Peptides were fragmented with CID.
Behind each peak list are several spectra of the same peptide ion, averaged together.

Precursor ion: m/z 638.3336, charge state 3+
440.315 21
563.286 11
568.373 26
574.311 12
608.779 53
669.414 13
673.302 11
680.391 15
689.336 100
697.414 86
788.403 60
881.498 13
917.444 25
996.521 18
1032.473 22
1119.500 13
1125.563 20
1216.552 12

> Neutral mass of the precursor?
Neutral mass = 3 × (m/z − 1.00728) = 1911.979 Da.

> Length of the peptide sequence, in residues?
Number of residues: 17.

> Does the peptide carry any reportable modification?
No modification to report.

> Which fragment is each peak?
b4 440.32
b10++ 563.29
b5 568.37
y5 574.31
y11++ 608.78
a6 669.41
y12++ 673.30
b6-NH3 680.39
y6 689.34
b6 697.41
y7 788.40
b8 881.50
y8 917.44
b9 996.52
y9 1032.47
y10 1119.50
b10 1125.56
y11 1216.55

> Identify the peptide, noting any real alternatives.
KVVIQEPSDEVDNLAEK
Chance of being right: 0.99

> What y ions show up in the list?
y5, y6, y7, y8, y9, y10, y11 and y12.

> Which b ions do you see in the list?
b4, b5, b6, b8, b9 and b10.

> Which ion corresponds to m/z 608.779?
The m/z 608.779 peak is y11++, meaning the last 11 residues (PSDEVDNLAEK), charge 2+.